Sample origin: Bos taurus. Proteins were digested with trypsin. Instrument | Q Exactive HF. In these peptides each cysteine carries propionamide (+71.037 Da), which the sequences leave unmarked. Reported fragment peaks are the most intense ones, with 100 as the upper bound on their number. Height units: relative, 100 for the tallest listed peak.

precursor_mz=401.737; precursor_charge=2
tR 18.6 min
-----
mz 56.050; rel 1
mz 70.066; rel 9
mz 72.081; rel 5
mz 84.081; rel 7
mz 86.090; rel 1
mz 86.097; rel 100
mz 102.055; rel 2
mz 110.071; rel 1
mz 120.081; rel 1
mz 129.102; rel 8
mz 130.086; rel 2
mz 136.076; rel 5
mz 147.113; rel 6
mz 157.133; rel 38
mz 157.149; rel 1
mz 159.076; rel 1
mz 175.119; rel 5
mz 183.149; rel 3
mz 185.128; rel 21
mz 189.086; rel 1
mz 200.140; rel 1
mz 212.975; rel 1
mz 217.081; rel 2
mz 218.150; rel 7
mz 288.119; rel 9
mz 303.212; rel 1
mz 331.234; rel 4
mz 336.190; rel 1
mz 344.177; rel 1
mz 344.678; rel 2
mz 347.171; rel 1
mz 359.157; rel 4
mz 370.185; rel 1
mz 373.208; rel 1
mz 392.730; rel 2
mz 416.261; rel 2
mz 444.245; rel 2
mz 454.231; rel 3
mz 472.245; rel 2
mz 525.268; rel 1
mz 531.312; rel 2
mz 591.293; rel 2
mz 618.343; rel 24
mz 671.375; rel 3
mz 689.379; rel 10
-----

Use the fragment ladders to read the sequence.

Precursor at m/z 401.737 and 2+, hence neutral mass 801.459 Da.

y series, reading in from the C-terminus, initial value water plus a proton (19.018):
y1 147.113: +128.095 = K
y2 218.150: +71.037 = A
y3 331.234: +113.084 = L/I
y5 531.312: +200.078 = a gap consistent with A + E
y6 618.343: +87.031 = S
y7 689.379: +71.036 = A
Step from the last y ion to MH+: 113.09 = L/I

b-ion ladder, read starting at the N-terminus, from a single proton (1.007):
b2 185.128: +184.121 = a gap consistent with A + L/I
b? 472.245: +287.117 = a gap consistent with C(+71.04) + L/I, or T + W
Beyond the last b ion, up to the whole peptide (MH+, less water): 312.21 = perhaps R + R

These steps get as far as LAS<gap 200.078>LAK, leaving the gaps open. Leu and Ile weigh the same, so both are written L.

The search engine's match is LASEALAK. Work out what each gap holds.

The gap of 200.078 is EA, calculated 200.080.
The whole peptide comes to 801.460 Da, against 801.459 measured.

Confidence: very strong
Fragment matches: y1 147.11; y2 218.15; y3 331.23; y5 531.31; y6 618.34; y7 689.38; b2 185.13; b5 472.25; y1-H2O 129.10; y1-NH3 130.09; y2-H2O 200.14; y7-H2O 671.38; y7-H2O 2+ 336.19; b5-H2O 454.23; a2 157.13; a5 444.25; parent-H2O 2+ 392.73; int AS 159.08; int SE-CO 189.09; int SE 217.08; int ASE 288.12; int ASEA 359.16; imm(K-NH3) 84.08; imm(L/I) 86.10; imm(E) 102.06